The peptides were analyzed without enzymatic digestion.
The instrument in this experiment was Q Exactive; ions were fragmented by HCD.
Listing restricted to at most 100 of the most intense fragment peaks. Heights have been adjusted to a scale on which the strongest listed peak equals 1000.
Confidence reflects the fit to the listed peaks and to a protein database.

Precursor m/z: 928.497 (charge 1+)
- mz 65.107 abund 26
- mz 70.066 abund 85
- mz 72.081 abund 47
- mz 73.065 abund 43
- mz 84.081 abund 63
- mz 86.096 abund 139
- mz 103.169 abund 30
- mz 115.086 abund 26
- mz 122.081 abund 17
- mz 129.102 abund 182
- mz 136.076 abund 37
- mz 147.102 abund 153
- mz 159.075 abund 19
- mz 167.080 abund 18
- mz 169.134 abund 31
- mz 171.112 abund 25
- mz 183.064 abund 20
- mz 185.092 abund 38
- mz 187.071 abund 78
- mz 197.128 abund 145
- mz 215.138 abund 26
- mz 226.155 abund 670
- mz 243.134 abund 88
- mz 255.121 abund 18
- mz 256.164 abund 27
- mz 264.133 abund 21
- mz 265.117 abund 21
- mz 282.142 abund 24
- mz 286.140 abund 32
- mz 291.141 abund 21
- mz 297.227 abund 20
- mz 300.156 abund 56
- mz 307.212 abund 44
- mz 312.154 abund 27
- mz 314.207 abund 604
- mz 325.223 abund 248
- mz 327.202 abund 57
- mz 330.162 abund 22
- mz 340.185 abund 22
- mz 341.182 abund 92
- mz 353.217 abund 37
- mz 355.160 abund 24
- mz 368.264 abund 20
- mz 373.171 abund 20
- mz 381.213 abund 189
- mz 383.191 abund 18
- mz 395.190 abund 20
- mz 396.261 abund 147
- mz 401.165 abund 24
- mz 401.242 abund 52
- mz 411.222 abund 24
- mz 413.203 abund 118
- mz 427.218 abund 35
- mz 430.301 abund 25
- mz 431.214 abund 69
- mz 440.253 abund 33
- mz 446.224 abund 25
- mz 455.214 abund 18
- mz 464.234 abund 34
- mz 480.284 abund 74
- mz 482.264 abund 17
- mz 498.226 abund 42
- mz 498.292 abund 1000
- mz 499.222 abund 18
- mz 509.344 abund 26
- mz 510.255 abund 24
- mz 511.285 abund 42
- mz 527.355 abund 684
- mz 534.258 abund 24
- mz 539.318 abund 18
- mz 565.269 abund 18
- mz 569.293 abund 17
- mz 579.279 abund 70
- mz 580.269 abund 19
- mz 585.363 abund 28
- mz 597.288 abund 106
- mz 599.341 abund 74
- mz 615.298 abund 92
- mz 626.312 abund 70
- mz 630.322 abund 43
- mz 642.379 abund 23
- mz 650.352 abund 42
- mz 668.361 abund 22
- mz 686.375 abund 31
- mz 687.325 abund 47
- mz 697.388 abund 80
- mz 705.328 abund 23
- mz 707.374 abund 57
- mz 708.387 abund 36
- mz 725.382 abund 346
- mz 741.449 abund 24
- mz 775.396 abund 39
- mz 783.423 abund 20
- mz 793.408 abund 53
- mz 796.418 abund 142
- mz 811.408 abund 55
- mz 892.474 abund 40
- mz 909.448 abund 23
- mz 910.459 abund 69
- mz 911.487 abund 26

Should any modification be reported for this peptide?
No reportable modification.

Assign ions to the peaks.
y3 = 314.207 | y4 = 401.242 | y5 = 498.292 | y6 = 599.341 | y7 = 686.375 | b2 = 243.134 | b3 = 330.162 | b4 = 431.214 | b6 = 615.298 | y5-H2O = 480.284 | y7-H2O = 668.361 | b4-H2O = 413.203 | b5-H2O = 510.255 | b6-H2O = 597.288 | b8-H2O = 793.408 | a2 = 215.138 | internal PSP-H2O = 264.133 | internal PSP = 282.142 | internal STPS = 373.171 | internal PSPV = 381.213 | internal TPSP = 383.191 | imm. P = 70.066 | imm. V = 72.081 | imm. L/I = 86.096

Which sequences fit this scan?
1. LESTPSPVV | 99%
Probable second peptide in the scan: GEVDPKVAL, 1+, precursor 927.52. Ions: b2 = 187.071 | b3 = 286.140 | b4 = 401.165 | y4 = 430.301 | y5 = 527.355 | b6 = 626.312 | y6 = 642.379 | b7 = 725.382 | y7 = 741.449 | b8 = 796.418